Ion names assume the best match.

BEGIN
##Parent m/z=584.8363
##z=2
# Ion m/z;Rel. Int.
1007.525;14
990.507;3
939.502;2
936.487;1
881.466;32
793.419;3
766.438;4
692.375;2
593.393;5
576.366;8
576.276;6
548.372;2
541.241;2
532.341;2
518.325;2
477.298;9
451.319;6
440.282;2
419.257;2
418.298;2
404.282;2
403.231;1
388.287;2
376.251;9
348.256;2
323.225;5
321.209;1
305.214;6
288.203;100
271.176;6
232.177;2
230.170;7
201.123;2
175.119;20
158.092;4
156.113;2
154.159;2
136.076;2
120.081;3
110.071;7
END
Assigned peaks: 175.119 y1, 288.203 y2, 403.231 y3, 692.375 y5, 793.419 y6, 376.251 b1, 477.298 b2, 576.366 b3, 766.438 b4, 881.466 b5, 158.092 y1-NH3, 271.176 y2-NH3, 576.276 y4-NH3, 348.256 a1, 548.372 a3, 201.123 int. TV, 305.214 tag ion
Best candidate: [TMTpro]-ATVW[Trp->Kynurenin]DLR 90%
Modified residues: a TMTpro tag on the N-terminus and oxidation to kynurenine on W4; Cleavages seen: 6 of 6; Protein: Protein transport protein Sec31A (Sec31a, Q3UPL0); Position in protein: 193-199; Measured neutral mass: 1167.658 Da; Residues the ladder does not order: none

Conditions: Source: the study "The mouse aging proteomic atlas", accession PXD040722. Biological source: Mus musculus. Sample details: strain: C57BL/6J; genotype: wild type; mixed in run: ages 6, 15, 24 and 30 months. For digestion, trypsin was used. Recorded on Orbitrap Fusion Lumos.